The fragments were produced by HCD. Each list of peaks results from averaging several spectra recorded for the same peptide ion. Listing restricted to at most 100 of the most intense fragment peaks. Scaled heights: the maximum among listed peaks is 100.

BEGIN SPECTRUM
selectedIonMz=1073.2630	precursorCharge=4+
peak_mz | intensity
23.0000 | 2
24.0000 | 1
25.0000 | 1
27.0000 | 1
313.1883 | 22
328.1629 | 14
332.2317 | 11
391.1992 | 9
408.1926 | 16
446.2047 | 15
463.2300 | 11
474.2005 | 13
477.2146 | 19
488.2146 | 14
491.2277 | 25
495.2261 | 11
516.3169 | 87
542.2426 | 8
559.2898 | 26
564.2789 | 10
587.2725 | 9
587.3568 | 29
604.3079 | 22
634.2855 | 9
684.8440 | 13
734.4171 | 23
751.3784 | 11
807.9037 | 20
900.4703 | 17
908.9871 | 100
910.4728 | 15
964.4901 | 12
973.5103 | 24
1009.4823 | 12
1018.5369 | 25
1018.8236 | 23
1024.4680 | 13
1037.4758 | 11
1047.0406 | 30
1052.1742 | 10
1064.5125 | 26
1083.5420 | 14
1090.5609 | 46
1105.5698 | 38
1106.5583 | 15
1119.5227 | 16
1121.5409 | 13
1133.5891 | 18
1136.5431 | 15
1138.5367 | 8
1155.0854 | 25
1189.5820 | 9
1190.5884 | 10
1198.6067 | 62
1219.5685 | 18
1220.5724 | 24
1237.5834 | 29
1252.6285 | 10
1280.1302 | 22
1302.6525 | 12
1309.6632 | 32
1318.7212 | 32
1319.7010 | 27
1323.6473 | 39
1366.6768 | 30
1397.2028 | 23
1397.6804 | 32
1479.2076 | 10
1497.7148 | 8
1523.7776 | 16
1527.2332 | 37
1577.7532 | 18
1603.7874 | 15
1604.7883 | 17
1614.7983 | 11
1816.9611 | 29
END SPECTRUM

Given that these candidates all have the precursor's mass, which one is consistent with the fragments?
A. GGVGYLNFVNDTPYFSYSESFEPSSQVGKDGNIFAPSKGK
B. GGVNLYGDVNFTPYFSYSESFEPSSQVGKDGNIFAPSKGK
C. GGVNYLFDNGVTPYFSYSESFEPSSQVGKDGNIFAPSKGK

C, that is, GGVNYLFDNGVTPYFSYSESFEPSSQVGKDGNIFAPSKGK. Totals of matched b and y ions: 23 for A, 25 for B and 27 for C.

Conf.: almost certain
Labelled peaks:
* 313.1883 = int. PSK
* 328.1629 = b_4
* 332.2317 = y_3
* 391.1992 = int. NYL
* 408.1926 = int. PYF
* 463.2300 = a_5
* 474.2005 = b_5-NH3
* 491.2277 = b_5
* 495.2261 = int. PYFS
* 516.3169 = y_5
* 587.3568 = y_6
* 604.3079 = b_6
* 734.4171 = y_7
* 751.3784 = b_7
* 900.4703 = y_18-NH3++
* 908.9871 = y_18++
* 964.4901 = y_19-H2O++
* 973.5103 = y_19++
* 1009.4823 = a_10
* 1037.4758 = b_10
* 1047.0406 = y_20++
* 1052.1742 = y_29+++
* 1090.5609 = y_21++
* 1119.5227 = b_11-NH3
* 1133.5891 = y_11
* 1136.5431 = b_11
* 1155.0854 = y_22++
* 1189.5820 = y_23-H2O++
* 1198.6067 = y_23++
* 1219.5685 = b_12-H2O
* 1220.5724 = b_12-NH3
* 1237.5834 = b_12
* 1280.1302 = y_24++
* 1318.7212 = y_13
* 1323.6473 = y_25++
* 1397.2028 = y_26++
* 1497.7148 = b_14
* 1527.2332 = y_28++
* 1577.7532 = y_29++
* 1816.9611 = y_18